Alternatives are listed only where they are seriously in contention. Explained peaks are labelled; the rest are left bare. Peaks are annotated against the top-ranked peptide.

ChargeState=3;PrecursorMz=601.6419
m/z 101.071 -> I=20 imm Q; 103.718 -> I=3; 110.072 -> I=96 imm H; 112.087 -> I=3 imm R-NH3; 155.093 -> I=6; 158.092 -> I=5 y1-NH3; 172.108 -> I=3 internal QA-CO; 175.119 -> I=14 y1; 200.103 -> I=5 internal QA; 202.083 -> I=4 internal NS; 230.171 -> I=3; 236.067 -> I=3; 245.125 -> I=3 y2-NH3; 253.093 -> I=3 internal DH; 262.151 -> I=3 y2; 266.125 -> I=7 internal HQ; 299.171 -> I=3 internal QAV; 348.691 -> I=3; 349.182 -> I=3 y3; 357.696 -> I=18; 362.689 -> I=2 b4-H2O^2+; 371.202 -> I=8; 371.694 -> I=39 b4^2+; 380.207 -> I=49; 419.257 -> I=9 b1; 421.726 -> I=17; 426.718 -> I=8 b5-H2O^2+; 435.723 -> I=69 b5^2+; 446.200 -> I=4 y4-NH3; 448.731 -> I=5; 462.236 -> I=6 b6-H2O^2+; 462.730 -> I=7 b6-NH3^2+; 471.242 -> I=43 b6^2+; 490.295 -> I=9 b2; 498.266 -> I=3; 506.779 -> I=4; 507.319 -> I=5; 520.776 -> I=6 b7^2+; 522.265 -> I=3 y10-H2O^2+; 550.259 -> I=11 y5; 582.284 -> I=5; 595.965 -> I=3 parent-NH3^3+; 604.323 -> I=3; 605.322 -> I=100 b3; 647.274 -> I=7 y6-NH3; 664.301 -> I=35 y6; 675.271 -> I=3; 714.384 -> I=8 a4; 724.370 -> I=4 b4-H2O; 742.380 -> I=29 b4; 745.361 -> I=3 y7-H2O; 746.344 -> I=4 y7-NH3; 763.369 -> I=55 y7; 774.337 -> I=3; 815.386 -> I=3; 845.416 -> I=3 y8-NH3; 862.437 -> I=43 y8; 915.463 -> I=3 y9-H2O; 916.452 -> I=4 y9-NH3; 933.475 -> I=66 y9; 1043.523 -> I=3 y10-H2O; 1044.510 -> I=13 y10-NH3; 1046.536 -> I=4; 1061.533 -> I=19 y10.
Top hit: [TMTpro]-NADHQAVVNSNSSR
Certainty: confident, 99%
PTMs: a TMTpro tag on the N-terminus
Formula: C66[13C]7H120N24[15N]2O27
Mass error: +2.6 ppm
Matched intensity: 84%
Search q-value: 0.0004
Observed mass: 1801.904 Da
Order taken from the database: S10-N11

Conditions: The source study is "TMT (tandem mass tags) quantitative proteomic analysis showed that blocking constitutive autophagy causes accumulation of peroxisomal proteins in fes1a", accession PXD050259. The sample was prepared from Arabidopsis thaliana. Sample details: material: seedlings; medium: MS solid medium. Proteins were cut into peptides with trypsin. Spectra from Q Exactive HF, fragmentation method HCD.